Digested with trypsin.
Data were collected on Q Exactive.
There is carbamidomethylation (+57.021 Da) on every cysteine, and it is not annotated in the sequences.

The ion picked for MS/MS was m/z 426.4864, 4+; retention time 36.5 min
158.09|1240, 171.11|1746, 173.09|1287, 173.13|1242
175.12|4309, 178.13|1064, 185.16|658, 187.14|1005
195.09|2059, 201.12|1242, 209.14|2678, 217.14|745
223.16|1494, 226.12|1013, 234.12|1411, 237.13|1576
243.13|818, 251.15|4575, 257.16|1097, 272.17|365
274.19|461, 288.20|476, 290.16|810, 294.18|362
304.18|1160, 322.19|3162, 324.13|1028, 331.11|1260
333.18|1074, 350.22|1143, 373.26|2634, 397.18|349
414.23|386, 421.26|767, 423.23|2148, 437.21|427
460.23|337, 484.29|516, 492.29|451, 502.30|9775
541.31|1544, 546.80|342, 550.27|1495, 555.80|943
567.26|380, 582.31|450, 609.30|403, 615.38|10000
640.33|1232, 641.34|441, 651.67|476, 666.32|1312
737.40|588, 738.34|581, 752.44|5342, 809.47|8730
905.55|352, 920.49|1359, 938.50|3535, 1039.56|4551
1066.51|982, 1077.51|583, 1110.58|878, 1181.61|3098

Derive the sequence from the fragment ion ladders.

The precursor, m/z 426.4864 with charge state 4+, has neutral mass 1701.916 Da.

Take water plus a proton (19.018) as the start and read the y series from the C-terminus:
y1 175.12: +156.10 = R
y2 274.19: +99.07 = V
y3 373.26: +99.07 = V
y4 502.30: +129.04 = E
y5 615.38: +113.08 = L/I
y6 752.44: +137.06 = H
y7 809.47: +57.03 = G
y8 938.50: +129.03 = E
y9 1039.56: +101.06 = T
y10 1110.58: +71.02 = A
Gap from the last y ion to MH+: 592.34 = a gap, not read here

b ions in order from the N-terminus, measured from a proton (1.007):
b2 173.09: +172.08 = possibly A + T
b4 423.23: +250.14 = possibly H + L/I

The complement of y 1110.58 lies 170.12 from b 423.23: possibly A + V, or G + L/I

That gives <172.08><250.14><170.12>ATEGHLEVVR; these steps do not settle the rest. Mass does not tell L from I, so L stands for either.

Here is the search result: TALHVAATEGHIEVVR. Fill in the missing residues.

- TA: calculated 172.085, observed 172.08
- LH: calculated 250.143, observed 250.14
- VA: calculated 170.106, observed 170.12
Total: 1701.916 Da calculated, 1701.916 Da from the precursor.

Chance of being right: 99%
Fragment matches: {"615.38": "y5", "502.30": "y4", "809.47": "y7", "752.44": "y6", "251.15": "internal LH", "1039.56": "y9", "175.12": "y1", "938.50": "y8", "322.19": "internal ALH", "209.14": "internal HV-CO", "373.26": "y3", "423.23": "b4", "195.09": "internal GH", "171.11": "internal VA", "237.13": "internal HV", "223.16": "internal LH-CO", "920.49": "y8-H2O", "173.09": "b2", "158.09": "y1-NH3", "350.22": "internal LHV", "257.16": "y2-NH3", "324.13": "internal EGH", "555.80": "y10²⁺", "1110.58": "y10", "243.13": "internal IE", "421.26": "internal ALHV", "484.29": "y4-H2O", "274.19": "y2", "582.31": "y11-H2O²⁺", "437.21": "internal EGHI", "546.80": "y10-H2O²⁺"}